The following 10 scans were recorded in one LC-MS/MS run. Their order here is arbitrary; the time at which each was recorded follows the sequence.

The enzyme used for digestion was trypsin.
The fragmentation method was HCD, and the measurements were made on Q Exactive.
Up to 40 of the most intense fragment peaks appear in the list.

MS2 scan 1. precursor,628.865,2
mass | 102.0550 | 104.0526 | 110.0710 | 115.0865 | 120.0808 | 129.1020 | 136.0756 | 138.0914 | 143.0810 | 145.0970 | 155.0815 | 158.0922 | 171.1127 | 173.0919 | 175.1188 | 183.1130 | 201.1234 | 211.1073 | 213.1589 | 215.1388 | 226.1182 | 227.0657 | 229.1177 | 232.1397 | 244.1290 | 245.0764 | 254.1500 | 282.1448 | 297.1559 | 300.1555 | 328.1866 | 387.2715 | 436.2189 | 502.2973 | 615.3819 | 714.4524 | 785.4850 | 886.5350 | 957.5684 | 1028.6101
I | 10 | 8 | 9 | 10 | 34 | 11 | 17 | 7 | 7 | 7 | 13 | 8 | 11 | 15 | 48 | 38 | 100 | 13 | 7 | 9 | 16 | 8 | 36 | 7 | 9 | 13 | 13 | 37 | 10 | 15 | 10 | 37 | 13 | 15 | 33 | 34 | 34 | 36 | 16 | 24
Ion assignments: y1 +R (175.12), y3 +VI (387.27), y4 +D (502.30), y5 +L (615.38), y6 +V (714.45), y7 +A (785.49), y8 +T (886.54), y9 +A (957.57), y10 +A (1028.61), b2 +EV (229.12), b3 +A (300.16), y1-17 (158.09), b2-18 (211.11), b3-18 (282.14), a1 (102.06), a2 (201.12), int. AA-28 (115.09), int. AA (143.08), int. AT-28 (145.10), int. AT-18 (155.08), int. VA (171.11), int. AT (173.09), int. VL (213.16), int. AAT-18 (226.12), int. AAT (244.13), int. VLD (328.19)
Assignment: EVAATAVLDVIR
Posterior probability: 0.99
Not ruled out: none
Retention time: 21.2 min

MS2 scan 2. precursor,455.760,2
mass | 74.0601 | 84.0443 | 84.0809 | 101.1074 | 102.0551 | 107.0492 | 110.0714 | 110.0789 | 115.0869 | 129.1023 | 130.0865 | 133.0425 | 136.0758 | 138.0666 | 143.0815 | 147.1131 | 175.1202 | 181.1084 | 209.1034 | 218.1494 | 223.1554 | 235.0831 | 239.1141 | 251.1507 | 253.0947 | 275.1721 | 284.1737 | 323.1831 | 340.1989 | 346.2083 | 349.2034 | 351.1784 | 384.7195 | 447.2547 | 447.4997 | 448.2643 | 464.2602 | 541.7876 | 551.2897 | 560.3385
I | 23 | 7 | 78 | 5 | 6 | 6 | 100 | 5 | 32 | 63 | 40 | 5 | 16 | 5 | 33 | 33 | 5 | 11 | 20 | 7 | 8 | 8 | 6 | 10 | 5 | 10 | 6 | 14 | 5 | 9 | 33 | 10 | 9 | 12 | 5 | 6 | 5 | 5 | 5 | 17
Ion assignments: y1 +K (147.11), y2 +A (218.15), y3 +G (275.17), y4 +A (346.21), y5 +T (447.25), y6 +L (560.34), y7^2+ +H (349.20), y8^2+ +A (384.72), b2 +AA (143.08), b4 +AH (351.18), b5 +L (464.26), y1-18 (129.10), y1-17 (130.09), y7-18^2+ (340.20), a2 (115.09), a4 (323.18), int. AH-28 (181.11), int. AH (209.10), int. HL-28 (223.16), int. HL (251.15), immonium T (74.06), immonium K-17 (84.08), immonium K (101.11), immonium H (110.07)
Assignment: AAAHLTAGAK
Posterior probability: 0.99
Not ruled out: none
Retention time: 7.5 min

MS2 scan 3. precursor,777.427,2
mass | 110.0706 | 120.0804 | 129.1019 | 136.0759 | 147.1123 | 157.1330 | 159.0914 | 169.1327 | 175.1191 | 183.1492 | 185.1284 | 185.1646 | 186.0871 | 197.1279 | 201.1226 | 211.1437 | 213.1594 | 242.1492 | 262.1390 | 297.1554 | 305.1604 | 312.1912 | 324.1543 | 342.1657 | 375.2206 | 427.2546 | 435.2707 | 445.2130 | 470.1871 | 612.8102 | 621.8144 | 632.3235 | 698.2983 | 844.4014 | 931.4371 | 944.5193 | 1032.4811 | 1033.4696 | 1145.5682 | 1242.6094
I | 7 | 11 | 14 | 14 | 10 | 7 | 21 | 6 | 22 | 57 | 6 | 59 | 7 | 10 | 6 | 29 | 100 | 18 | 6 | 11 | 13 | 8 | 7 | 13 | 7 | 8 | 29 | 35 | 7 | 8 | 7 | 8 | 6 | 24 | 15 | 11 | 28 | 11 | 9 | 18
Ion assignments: y1 +K (147.11), y2 +D (262.14), y3 +L (375.22), y5 +EQ (632.32), y7 +PD (844.40), y8 +S (931.44), y9 +T (1032.48), y10 +L (1145.57), y11 +P (1242.61), y11^2+ (621.81), b2 +VL (213.16), y1-18 (129.10), y11-18^2+ (612.81), a2 (185.16), int. VP-28 (169.13), int. PL-28 (183.15), int. VP (197.13), int. PL (211.14), int. QL (242.15), int. PLT (312.19), int. PDEQ (470.19), int. PDEQLD (698.30)
Assignment: VLVPLTSPDEQLDK
Posterior probability: 0.99
Not ruled out: none
Retention time: 18.7 min

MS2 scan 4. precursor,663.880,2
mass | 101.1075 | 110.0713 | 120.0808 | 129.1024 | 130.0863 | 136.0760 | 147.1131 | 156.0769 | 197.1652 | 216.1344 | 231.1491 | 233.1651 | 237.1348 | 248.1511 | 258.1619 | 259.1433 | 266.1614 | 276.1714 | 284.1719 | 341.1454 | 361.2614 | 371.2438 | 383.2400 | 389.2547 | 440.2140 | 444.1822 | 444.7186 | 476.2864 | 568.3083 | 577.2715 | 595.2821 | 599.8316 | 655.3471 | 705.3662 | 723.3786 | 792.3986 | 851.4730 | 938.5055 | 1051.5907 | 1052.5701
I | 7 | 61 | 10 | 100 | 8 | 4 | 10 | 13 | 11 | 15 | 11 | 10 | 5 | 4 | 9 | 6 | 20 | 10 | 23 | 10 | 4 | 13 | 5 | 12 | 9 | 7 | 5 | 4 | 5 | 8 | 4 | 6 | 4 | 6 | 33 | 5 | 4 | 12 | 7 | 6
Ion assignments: y1 +K (147.11), y2 +H (284.17), y3 +V (383.24), y6 +PNE (723.38), y7 +K (851.47), y8 +S (938.51), y9 +I (1051.59), y10^2+ +F (599.83), b2 +KF (276.17), b3 +I (389.25), b4 +S (476.29), y1-18 (129.10), y1-17 (130.09), y2-18 (266.16), y6-18 (705.37), b2-18 (258.16), b2-17 (259.14), b3-18 (371.24), a1 (101.11), a3 (361.26), int. SK (216.13), int. VH (237.13), int. PNE (341.15), int. PNEV (440.21), int. PNEVH (577.27), immonium H (110.07), immonium F (120.08)
Assignment: KFISKPNEVHK
Posterior probability: 0.99
Not ruled out: none
Retention time: 7.9 min

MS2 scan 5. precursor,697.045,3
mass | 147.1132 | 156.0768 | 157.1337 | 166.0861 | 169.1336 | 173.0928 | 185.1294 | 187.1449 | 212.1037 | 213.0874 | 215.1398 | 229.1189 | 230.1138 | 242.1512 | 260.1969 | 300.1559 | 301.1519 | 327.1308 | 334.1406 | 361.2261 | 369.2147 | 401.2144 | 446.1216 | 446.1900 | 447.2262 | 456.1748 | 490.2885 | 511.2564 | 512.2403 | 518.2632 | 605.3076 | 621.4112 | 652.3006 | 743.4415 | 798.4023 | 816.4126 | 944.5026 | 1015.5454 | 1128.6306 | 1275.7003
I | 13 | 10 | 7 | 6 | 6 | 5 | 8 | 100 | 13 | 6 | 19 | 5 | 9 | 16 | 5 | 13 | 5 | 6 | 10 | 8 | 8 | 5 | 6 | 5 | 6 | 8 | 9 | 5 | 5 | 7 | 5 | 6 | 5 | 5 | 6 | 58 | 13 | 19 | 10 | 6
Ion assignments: y1 +K (147.11), y2 +L (260.20), y4 +ET (490.29), y7 +PND (816.41), y8 +K (944.50), y9 +A (1015.55), y10 +L (1128.63), y11 +F (1275.70), b2 +TL (215.14), y7-18 (798.40), a2 (187.14), int. AI-28 (157.13), int. TA (173.09), int. AI (185.13), int. PN (212.10), int. ID (229.12), int. QT (230.11), int. LQ (242.15), int. AID (300.16), int. QTA (301.15), int. PND (327.13), int. DAF (334.14), int. IDAF (447.23), int. PNDE (456.17)
Assignment: TLQTAIDAFLAKPNDETLK
Posterior probability: 0.99
Not ruled out: none
Retention time: 21.3 min

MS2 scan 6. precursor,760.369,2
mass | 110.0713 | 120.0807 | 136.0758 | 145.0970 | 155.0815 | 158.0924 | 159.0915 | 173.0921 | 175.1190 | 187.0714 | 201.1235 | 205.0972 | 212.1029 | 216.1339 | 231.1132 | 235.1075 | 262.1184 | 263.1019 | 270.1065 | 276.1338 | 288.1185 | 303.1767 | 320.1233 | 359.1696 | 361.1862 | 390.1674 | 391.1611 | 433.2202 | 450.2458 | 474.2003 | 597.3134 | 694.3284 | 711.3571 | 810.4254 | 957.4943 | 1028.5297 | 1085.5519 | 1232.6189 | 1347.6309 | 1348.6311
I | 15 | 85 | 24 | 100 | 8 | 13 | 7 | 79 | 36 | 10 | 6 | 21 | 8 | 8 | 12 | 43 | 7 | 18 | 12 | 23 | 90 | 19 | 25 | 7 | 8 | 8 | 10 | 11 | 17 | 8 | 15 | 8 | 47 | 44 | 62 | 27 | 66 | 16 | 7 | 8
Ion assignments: y1 +R (175.12), y3 +GA (303.18), y4 +F (450.25), y5 +F (597.31), y6 +N (711.36), y7 +V (810.43), y8 +F (957.49), y9 +A (1028.53), y10 +G (1085.55), y11 +F (1232.62), b2 +TA (173.09), b3 +D (288.12), y1-17 (158.09), y4-17 (433.22), y6-17 (694.33), b2-18 (155.08), b3-18 (270.11), b5-18 (474.20), a2 (145.10), int. AD (187.07), int. FG (205.10), int. DF-28 (235.11), int. NF (262.12), int. DF (263.10), int. FGA (276.13), int. DFG (320.12), int. FVN (361.19), int. ADFG (391.16), immonium F (120.08)
Assignment: TADFGAFVNFFGAR
Posterior probability: 0.99
Not ruled out: none
Retention time: 25.3 min

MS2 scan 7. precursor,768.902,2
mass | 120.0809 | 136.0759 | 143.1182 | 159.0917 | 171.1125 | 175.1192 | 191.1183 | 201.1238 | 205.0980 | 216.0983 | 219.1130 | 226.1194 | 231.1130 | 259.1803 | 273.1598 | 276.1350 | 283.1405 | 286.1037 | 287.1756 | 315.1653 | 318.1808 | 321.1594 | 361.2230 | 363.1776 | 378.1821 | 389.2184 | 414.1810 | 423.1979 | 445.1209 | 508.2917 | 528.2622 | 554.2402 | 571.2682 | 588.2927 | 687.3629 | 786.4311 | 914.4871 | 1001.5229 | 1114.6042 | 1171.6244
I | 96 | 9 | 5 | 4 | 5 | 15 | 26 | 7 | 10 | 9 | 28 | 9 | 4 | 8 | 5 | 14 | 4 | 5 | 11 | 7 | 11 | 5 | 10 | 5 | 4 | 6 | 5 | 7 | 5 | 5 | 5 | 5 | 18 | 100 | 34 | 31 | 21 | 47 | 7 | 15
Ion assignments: y1 +R (175.12), y3 +GM (363.18), y5 +PQ (588.29), y6 +V (687.36), y7 +V (786.43), y8 +Q (914.49), y9 +S (1001.52), y10 +L (1114.60), y11 +G (1171.62), b2 +FA (219.11), y5-17 (571.27), a2 (191.12), int. GL-28 (143.12), int. GL (171.11), int. LS (201.12), int. FG (205.10), int. SQ (216.10), int. PQ (226.12), int. AFG (276.14), int. PQG (283.14), int. SQV (315.17), int. FGL (318.18), int. AFGL (389.22), int. PQGM (414.18), immonium F (120.08)
Assignment: FAFGLSQVVPQGMR
Posterior probability: 0.99
Not ruled out: none
Retention time: 22.0 min

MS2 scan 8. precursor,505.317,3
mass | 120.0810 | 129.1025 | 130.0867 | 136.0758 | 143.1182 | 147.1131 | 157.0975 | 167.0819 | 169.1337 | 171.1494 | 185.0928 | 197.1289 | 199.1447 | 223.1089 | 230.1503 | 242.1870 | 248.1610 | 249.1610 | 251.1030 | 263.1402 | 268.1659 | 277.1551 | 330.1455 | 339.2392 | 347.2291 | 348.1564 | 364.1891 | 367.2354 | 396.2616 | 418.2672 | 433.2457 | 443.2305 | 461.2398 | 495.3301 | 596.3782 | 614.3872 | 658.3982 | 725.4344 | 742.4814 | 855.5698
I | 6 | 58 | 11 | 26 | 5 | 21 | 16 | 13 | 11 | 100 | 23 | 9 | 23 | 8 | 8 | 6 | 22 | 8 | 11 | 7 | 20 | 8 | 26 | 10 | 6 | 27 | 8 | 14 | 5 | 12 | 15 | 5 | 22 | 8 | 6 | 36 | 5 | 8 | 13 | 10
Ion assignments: y1 +K (147.11), y2 +T (248.16), y3 +V (347.23), y4 +A (418.27), y6 +PV (614.39), y7 +K (742.48), y8 +L (855.57), y12^2+ (658.40), b2 +VV (199.14), y1-18 (129.10), y1-17 (130.09), y2-18 (230.15), y6-18 (596.38), a2 (171.15), int. PS-28 (157.10), int. PS-18 (167.08), int. VP-28 (169.13), int. PS (185.09), int. VP (197.13), int. SY-28 (223.11), int. LK (242.19), int. YL-28 (249.16), int. SY (251.10), int. PVA (268.17), int. YL (277.16), int. PSY-18 (330.15), int. LKP (339.24), int. PSY (348.16), int. SYL (364.19), int. PVAV (367.24), int. KPVA (396.26), int. PSYL (461.24), immonium Y (136.08)
Assignment: VVPSYLLKPVAVTK
Posterior probability: 0.99
Not ruled out: none
Retention time: 17.6 min

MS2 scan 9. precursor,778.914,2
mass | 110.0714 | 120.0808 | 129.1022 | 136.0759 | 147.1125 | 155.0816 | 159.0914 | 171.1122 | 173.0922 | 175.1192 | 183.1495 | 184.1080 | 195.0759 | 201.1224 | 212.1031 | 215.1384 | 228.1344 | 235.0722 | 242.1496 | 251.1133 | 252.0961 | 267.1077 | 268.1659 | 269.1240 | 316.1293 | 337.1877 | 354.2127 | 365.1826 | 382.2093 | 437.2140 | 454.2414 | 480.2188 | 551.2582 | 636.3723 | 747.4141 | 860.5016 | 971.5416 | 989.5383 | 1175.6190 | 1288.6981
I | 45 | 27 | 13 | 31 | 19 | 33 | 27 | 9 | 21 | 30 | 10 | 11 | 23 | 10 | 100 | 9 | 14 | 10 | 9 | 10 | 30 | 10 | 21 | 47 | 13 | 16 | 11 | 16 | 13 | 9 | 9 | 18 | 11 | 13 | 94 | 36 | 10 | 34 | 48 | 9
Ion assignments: y1 +R (175.12), y7 (747.41), y8 +L (860.50), y9 +E (989.54), y10 +W (1175.62), y11 +L (1288.70), b2 +NP (212.10), b3 +G (269.12), b4 +L (382.21), y9-18 (971.54), b2-17 (195.08), b3-18 (251.11), b3-17 (252.10), b4-17 (365.18), b5-17 (551.26), a2 (184.11), a4 (354.21), int. PG (155.08), int. GL (171.11), int. TA (173.09), int. VT (201.12), int. PGL (268.17), int. WE (316.13), int. PGLW (454.24), immonium F (120.08), immonium W (159.09)
Assignment: NPGLWELPFGVTAR
Posterior probability: 0.99
Not ruled out: none
Retention time: 24.6 min

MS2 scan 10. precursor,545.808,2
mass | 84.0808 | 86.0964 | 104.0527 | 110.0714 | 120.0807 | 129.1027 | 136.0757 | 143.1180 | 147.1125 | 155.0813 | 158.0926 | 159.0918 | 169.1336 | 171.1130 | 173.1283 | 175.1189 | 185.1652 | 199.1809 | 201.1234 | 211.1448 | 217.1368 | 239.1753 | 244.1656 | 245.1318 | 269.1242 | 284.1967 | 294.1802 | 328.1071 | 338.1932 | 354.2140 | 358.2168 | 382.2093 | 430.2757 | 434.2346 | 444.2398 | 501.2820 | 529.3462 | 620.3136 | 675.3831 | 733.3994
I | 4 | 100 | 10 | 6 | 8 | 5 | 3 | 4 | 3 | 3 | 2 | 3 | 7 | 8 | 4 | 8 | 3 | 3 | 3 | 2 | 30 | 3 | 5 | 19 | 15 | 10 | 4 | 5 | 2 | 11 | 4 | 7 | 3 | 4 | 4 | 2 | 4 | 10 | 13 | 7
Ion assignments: y1 +R (175.12), y4 +AST (434.23), y5 +W (620.31), y6 +I (733.40), b2 +ML (245.13), b3 +I (358.22), y1-17 (158.09), a2 (217.14), immonium L/I (86.10), immonium M (104.05), immonium W (159.09)
Assignment: MLIIWASTR
Posterior probability: 0.99
Not ruled out: none
Retention time: 20.9 min